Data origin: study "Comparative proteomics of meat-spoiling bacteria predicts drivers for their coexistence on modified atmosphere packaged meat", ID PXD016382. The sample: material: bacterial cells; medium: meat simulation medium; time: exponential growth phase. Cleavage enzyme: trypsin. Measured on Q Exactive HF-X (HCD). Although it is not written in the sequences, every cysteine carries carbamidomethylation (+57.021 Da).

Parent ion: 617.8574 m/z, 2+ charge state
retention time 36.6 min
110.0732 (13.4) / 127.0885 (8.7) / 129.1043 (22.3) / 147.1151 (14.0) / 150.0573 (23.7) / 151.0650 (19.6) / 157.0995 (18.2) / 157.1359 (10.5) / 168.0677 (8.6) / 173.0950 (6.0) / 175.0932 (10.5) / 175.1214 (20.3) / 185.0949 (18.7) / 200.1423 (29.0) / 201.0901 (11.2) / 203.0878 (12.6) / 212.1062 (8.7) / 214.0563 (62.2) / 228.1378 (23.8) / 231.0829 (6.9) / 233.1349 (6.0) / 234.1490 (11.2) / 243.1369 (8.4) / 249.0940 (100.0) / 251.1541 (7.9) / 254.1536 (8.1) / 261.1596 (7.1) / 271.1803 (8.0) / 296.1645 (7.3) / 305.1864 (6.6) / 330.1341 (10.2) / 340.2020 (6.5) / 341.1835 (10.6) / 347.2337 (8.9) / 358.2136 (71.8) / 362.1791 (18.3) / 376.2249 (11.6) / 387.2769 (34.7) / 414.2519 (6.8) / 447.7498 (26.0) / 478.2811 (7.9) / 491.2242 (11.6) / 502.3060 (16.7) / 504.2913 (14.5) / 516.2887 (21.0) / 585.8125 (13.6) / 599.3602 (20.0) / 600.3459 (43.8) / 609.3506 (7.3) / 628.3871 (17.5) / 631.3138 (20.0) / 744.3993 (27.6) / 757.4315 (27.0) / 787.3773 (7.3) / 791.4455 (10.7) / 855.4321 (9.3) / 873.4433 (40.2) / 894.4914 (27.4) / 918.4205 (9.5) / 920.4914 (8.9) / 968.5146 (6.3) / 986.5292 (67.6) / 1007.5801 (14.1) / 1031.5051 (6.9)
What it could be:
- NILHETIAPAR (99%)
Bonds covered: 6 of 10
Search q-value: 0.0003
Neutral mass: 1233.700 Da
Ions assigned:
| m/z | ion |
|---|---|
| 200.1423 | a2 |
| 894.4914 | y8 |
| 757.4315 | y7 |
| 447.7498 | y8²⁺ |
| 228.1378 | b2 |
| 175.1214 | y1 |
| 628.3871 | y6 |
| 504.2913 | y9²⁺ |
| 1007.5801 | y9 |
| 110.0732 | imm. H |
| 478.2811 | b4 |
| 609.3506 | precursor-NH3²⁺ |
| 414.2519 | y4 |
Probable second peptide in the scan: TM[+15.9949]IELDGTPNK (2+), giving y1 147.1151, b2 249.0940, y2 261.1596, y3 358.2136, b3 362.1791, b4 491.2242, y5 516.2887, y6 631.3138, y7 744.3993, y8 873.4433, y9 986.5292